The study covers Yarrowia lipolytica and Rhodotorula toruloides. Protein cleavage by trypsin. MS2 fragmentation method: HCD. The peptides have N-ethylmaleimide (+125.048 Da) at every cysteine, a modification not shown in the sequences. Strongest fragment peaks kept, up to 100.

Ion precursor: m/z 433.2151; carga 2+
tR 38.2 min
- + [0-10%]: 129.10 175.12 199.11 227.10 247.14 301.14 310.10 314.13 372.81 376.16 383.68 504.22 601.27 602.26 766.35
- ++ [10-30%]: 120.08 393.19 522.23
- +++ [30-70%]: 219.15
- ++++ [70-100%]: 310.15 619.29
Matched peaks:
175.12,y1
393.19,y3
522.23,y4
619.29,y5
310.15,y5²⁺
766.35,y6
383.68,y6²⁺
247.14,b2
376.16,y3-NH3
504.22,y4-H2O
601.27,y5-H2O
602.26,y5-NH3
301.14,y5-H2O²⁺
219.15,a2
199.11,int(PE-CO)
227.10,int(PE)
314.13,int(PES)
120.08,Imm-F
Peptide call: VFPESMR
Confidence in the match: very strong, 99%
Chemical formula: C38H60N10O11S; Bonds covered: 5 of 6; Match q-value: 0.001; Precursor neutral mass: 864.416 Da